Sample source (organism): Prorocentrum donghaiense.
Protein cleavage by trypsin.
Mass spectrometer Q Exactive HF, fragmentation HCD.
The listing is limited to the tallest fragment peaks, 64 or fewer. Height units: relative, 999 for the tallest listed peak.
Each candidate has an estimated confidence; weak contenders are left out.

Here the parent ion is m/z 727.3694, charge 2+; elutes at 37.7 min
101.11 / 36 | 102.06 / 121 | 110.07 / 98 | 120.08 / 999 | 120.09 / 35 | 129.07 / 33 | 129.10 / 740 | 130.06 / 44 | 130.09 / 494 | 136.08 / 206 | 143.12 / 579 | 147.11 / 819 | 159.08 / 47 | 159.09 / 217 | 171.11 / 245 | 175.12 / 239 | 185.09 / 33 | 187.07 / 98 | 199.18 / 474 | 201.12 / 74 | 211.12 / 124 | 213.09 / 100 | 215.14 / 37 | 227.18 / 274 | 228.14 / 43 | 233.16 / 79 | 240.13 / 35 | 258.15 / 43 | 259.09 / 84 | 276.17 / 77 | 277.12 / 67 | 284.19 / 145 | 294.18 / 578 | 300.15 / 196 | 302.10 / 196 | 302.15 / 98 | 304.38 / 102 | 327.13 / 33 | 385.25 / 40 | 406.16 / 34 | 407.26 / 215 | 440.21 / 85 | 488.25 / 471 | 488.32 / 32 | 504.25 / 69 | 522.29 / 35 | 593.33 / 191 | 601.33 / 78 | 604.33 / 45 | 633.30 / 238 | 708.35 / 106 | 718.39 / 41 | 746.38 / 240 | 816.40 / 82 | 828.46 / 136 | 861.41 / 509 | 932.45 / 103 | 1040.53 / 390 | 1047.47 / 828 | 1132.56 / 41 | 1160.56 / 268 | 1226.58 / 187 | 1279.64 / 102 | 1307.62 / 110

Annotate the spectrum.
| m/z | ion |
|---|---|
| 147.11 | y1 +K |
| 294.18 | y2 +F |
| 407.26 | y3 +L |
| 522.29 | y4 +D |
| 593.33 | y5 +A |
| 708.35 | y6 +N[Deamidated] |
| 1226.58 | y10 |
| 228.14 | b2 +AR |
| 504.25 | b4 +FE |
| 633.30 | b5 +E |
| 746.38 | b6 +I |
| 861.41 | b7 +N[Deamidated] |
| 932.45 | b8 +A |
| 1047.47 | b9 +D |
| 1160.56 | b10 +L |
| 1307.62 | b11 +F |
| 129.10 | y1-H2O |
| 130.09 | y1-NH3 |
| 276.17 | y2-H2O |
| 211.12 | b2-NH3 |
| 718.39 | a6 |
| 1132.56 | a10 |
| 1279.64 | a11 |
| 159.08 | N[Deamidated]A-CO internal |
| 187.07 | N[Deamidated]A internal |
| 259.09 | EE internal |
| 277.12 | FE internal |
| 300.15 | IN[Deamidated]A internal |
| 302.10 | N[Deamidated]AD internal |
| 406.16 | FEE internal |
| 101.11 | imm K |
| 102.06 | imm E |
| 120.08 | imm F |

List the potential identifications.
#1 ARFEEIN[Deamidated]ADLFK (confidence 99%)

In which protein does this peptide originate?
Uncharacterized protein (PCOR1329_LOCUS55977, A0ABN9V9S6, Prorocentrum cordatum), residues 2273 to 2284 (other genes whose proteins hold it: 4).